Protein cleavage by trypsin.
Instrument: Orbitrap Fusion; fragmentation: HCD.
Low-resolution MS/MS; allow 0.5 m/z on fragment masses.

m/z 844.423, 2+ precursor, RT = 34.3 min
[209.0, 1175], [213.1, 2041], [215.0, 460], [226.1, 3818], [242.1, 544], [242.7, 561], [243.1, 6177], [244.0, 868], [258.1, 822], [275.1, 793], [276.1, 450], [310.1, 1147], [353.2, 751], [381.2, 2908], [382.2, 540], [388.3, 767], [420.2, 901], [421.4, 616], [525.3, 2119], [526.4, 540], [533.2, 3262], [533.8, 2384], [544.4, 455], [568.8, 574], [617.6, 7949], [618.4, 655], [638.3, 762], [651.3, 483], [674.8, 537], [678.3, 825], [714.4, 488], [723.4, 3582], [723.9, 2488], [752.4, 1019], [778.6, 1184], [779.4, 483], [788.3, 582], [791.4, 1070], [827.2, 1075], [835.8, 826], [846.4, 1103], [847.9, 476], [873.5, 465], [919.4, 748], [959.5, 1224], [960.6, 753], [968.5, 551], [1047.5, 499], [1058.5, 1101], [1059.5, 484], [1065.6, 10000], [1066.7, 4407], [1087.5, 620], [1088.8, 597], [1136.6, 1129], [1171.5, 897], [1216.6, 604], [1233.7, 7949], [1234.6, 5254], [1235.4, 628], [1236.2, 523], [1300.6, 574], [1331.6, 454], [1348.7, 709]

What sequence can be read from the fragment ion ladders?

A neutral mass of 1686.831 Da follows from the precursor at m/z 844.423 with charge 2+.

y ions read from the C-terminal end; the starting point is water plus a proton (19.018):
y2 275.1: +256.1 = maybe K/Q + K/Q
y3 388.3: +113.2 = L/I
y4 525.3: +137.0 = H
y5 638.3: +113.0 = L/I
y6 752.4: +114.1 = N
y8 968.5: +216.1 = a gap that may be C + L/I, or D + T, or E + S (this step gives no order)
y9 1065.6: +97.1 = P
y10 1136.6: +71.0 = A
y11 1233.7: +97.1 = P
y12 1348.7: +115.0 = D
Taking the last y ion from MH+ leaves 339.1 = a gap (residues unknown)

b series, reading in from the N-terminus, initial value a proton (1.007):
b2 243.1: +242.1 = a gap that may be E + L/I, or K/Q + N (this step gives no order)
b 1300.6: +1057.5 = a gap (residues unknown)
Going from the last b ion to the whole peptide (MH+ minus water): 369.2 = a gap (residues unknown)

Joining the ladders at b 243.1 and y 1348.7: 97.0 = P

Putting the steps together: (242.1 Da)PDPAP(216.1 Da)NLHL(256.1 Da). This is not a full sequence. I and L are not distinguished.

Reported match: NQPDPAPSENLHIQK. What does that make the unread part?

Gap 242.1 -> NQ (242.102)
Gap 216.1 -> SE (216.075)
Gap 256.1 -> QK (256.154)
Peptide mass: 1686.833 Da (calculated).

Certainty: very strong, 99%
Marked peaks: 215.0 a2, 226.1 b2-NH3, 243.1 b2, 258.1 y2-NH3, 275.1 y2, 388.3 y3, 525.3 y4, 526.4 y4 isotope, 533.2 y9++, 568.8 y10++, 617.6 y11++, 638.3 y5, 674.8 y12++, 714.4 y13-H2O++, 723.4 y13++, 752.4 y6, 778.6 y14-H2O++, 919.4 b9-NH3, 968.5 y8, 1047.5 y9-H2O, 1065.6 y9, 1066.7 y9 isotope, 1136.6 y10, 1216.6 y11-NH3, 1233.7 y11, 1234.6 y11 isotope, 1300.6 b12, 1331.6 y12-NH3, 1348.7 y12